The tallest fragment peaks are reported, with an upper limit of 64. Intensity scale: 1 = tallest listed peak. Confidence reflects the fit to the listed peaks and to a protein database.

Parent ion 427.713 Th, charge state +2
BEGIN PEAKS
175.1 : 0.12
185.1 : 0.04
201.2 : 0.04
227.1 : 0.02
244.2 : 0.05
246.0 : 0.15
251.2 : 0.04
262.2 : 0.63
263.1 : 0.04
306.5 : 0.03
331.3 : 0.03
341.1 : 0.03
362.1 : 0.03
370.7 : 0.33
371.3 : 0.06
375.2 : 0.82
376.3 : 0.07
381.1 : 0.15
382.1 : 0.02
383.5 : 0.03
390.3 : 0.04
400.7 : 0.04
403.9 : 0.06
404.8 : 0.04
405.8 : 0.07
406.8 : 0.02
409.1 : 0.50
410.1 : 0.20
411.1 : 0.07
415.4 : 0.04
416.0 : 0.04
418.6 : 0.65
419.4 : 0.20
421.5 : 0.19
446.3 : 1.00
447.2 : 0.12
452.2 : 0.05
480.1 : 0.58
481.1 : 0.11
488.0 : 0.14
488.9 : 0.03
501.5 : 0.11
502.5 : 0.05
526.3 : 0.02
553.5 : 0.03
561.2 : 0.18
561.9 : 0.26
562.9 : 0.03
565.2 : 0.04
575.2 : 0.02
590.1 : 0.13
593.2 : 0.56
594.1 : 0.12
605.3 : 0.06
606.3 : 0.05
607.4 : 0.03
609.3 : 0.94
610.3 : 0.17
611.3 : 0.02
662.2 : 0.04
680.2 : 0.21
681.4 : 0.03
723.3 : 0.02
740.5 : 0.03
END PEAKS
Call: GGMYAISR
Conf.: confident
Alternatives: n/a
PTMs: none | Molecular formula: C36H59N11O11S | Theoretical neutral mass: 853.4116 Da | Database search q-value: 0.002 | Protein: Oligopeptide transport system substrate-binding protein (SAMN02745229_00303, A0A1M5QH46) | Precursor neutral mass: 853.411 Da | Residues whose order the peaks leave open: none
Labelled peaks: 446.3 (y4); 609.3 (y5); 375.2 (y3); 418.6 (precursor-H2O(2+)); 262.2 (y2); 480.1 (b5); 593.2 (b6); 409.1 (b4); 370.7 (y6(2+)); 680.2 (b7); 610.3 (y5+i); 246.0 (b3); 381.1 (a4); 447.2 (y4+i); 175.1 (y1); 594.1 (b6+i); 481.1 (b5+i); 376.3 (y3+i); 452.2 (a5); 244.2 (y2-H2O); 662.2 (b7-H2O); 565.2 (a6); 681.4 (b7+i); 575.2 (b6-H2O); 723.3 (y6-NH3)

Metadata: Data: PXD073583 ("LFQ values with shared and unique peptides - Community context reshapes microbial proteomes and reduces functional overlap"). Synthetic consortia of gut-derived bacteria were grown as single cultures, pairwise cultures and four-member communities in YCFA medium with wheat straw fiber or fructose as the carbon source. Proteomes of cell pellets and supernatants were profiled to test how community partners, versus carbon source, shape each species' protein abundance and functional overlap. Sample details: medium: YCFA medium. Digestion protease: trypsin. How were the ions fragmented? By CID. MS2 resolution: low (0.5 m/z tolerance).